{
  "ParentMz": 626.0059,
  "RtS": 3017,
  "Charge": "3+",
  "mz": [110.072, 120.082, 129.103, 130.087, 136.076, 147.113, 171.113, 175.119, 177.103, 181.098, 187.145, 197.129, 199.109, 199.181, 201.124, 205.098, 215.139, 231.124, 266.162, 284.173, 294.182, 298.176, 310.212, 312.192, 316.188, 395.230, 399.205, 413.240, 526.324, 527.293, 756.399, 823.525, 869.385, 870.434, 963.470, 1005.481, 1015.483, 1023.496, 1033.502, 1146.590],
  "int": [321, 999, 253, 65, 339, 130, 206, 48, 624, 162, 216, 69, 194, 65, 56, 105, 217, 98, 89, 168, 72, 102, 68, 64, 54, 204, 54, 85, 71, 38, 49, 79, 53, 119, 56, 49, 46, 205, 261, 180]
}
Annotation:
ion	m/z
y1	147.113
y2	284.173
y4	527.293
y6	756.399
y7	870.434
y8	1033.502
y9	1146.590
b2	205.098
y1-18	129.103
y1-17	130.087
y2-18	266.162
y8-18	1015.483
a2	177.103
internal PT-28	171.113
internal PT-18	181.098
internal TL-28	187.145
internal TL-18	197.129
internal PT	199.109
internal TL	215.139
internal PTL-18	294.182
internal TLT-18	298.176
internal PTL	312.192
internal TLT	316.188
internal PTLT	413.240
internal PTLTI	526.324
imm(H)	110.072
imm(F)	120.082
imm(Y)	136.076
Peptide candidates: {"GFPTLTIIYNTQDKHK": 0.99}
PTMs: none; Elemental formula: C86H134N22O25; Calculated mass: 1874.9890 Da; Precursor mass error: +3.6 ppm; Observed mass: 1874.996 Da

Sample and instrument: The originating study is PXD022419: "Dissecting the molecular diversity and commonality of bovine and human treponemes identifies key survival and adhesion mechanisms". Conditions of this sample: material: cell pellet. Enzymatic digestion was performed using trypsin. Measured on Q Exactive.